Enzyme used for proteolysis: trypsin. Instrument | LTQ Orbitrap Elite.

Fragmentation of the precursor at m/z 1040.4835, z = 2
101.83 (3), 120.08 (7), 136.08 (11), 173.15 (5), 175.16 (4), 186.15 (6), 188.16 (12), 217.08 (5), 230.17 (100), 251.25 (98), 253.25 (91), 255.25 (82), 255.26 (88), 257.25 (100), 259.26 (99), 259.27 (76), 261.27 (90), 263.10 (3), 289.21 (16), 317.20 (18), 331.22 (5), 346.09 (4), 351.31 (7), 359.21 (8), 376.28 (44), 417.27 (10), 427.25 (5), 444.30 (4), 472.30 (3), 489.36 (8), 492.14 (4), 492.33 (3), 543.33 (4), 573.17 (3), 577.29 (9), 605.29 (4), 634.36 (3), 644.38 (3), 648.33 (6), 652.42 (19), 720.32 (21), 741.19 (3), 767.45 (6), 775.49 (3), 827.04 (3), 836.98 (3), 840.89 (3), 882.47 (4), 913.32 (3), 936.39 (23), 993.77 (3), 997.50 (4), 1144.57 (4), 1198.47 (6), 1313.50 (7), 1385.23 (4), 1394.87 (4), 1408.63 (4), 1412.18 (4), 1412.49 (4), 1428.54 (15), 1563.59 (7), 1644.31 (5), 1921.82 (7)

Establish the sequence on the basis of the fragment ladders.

Since the precursor at m/z 1040.4835 has charge 2+, its neutral mass is 2078.952 Da.

y series read C-terminus first; origin at water plus a proton (19.018):
y1 376.28: +357.26 = K(+229.16)
y2 489.36: +113.08 = L/I
y3 652.42: +163.06 = Y
y4 767.45: +115.03 = D
y5 882.47: +115.02 = D
y6 997.50: +115.03 = D
y7 1144.57: +147.07 = F
Last y ion to whole peptide (MH+): 935.39 = a gap, left open

Reading from the N-terminal end, the b series starts at a proton (1.007):
b1 317.20: +316.19 = S with the terminal +229.16
b3 605.29: +288.09 = maybe C(+57.02) + Q; order not shown
b4 720.32: +115.03 = D
b6 936.39: +216.07 = maybe D + T, or E + S; order not shown
b ion 1428.54: +492.15 = a gap, left open
Going from the last b ion to the whole peptide (MH+ minus water): 633.41 = a gap, left open

Combined: (+229.16)-S<gap 288.09>D<gap 216.07>FDDDYLK(+229.16). These steps give only the mass of each gap. Any L could be I.

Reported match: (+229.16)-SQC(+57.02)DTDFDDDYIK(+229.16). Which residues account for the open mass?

QC(+57.02) weighs 288.089, for the gap of 288.09.
TD weighs 216.075, for the gap of 216.07.
Total: 2078.951 Da calculated, 2078.952 Da from the precursor.

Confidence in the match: 99%
Marked peaks: 120.08 = imm. F; 136.08 = imm. Y; 230.17 = whole tag; 289.21 = a1; 317.20 = b1; 376.28 = y1; 417.27 = a2; 427.25 = b2-H2O; 489.36 = y2; 577.29 = a3; 605.29 = b3; 652.42 = y3; 720.32 = b4; 767.45 = y4; 882.47 = y5; 936.39 = b6; 997.50 = y6; 1144.57 = y7; 1428.54 = b10